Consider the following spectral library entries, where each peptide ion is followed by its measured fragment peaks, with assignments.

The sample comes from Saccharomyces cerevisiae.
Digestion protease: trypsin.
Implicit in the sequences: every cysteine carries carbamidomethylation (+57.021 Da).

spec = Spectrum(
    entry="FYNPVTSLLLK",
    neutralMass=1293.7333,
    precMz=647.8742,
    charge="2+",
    mz=[120.081, 120.091, 129.102, 130.086, 136.065, 136.075, 143.118, 147.112, 169.134, 175.119, 185.165, 197.129, 207.113, 212.102, 230.078, 245.127, 254.151, 260.197, 261.087, 278.114, 280.162, 283.144, 294.147, 298.176, 311.140, 311.175, 314.207, 344.196, 367.198, 373.282, 385.208, 401.220, 415.253, 425.183, 435.788, 470.295, 475.785, 480.283, 483.806, 486.368, 498.295, 501.297, 528.339, 548.297, 573.398, 593.368, 594.328, 604.268, 611.379, 612.329, 661.382, 674.446, 723.878, 724.464, 725.424, 748.424, 773.516, 870.567, 885.482, 984.608, 995.570, 1147.663, 1158.639, 1186.650],
    relInt=[722, 38, 76, 49, 39, 507, 61, 117, 80, 32, 65, 58, 44, 33, 39, 48, 30, 89, 34, 96, 38, 999, 34, 61, 329, 35, 42, 41, 52, 76, 58, 30, 40, 102, 177, 31, 78, 73, 35, 72, 129, 31, 33, 31, 113, 52, 71, 46, 147, 43, 38, 268, 33, 36, 56, 77, 139, 848, 95, 433, 73, 38, 74, 48],
    ion=["immonium F", "", "y1-H2O", "y1-NH3", "", "immonium Y", "", "y1", "internal PV-CO", "", "", "internal PV", "", "internal NP", "", "", "", "y2", "", "internal YN", "", "a2", "", "internal PVT", "b2", "internal NPV", "internal SLL", "", "", "y3", "internal PVTS", "", "internal TSLL", "b3", "y8²⁺", "", "", "", "y9-H2O²⁺", "y4", "internal PVTSL", "", "", "", "y5", "", "", "", "internal PVTSLL", "", "", "y6", "", "", "", "", "y7", "y8", "", "y9", "", "", "", ""]
)
Conf.: almost certain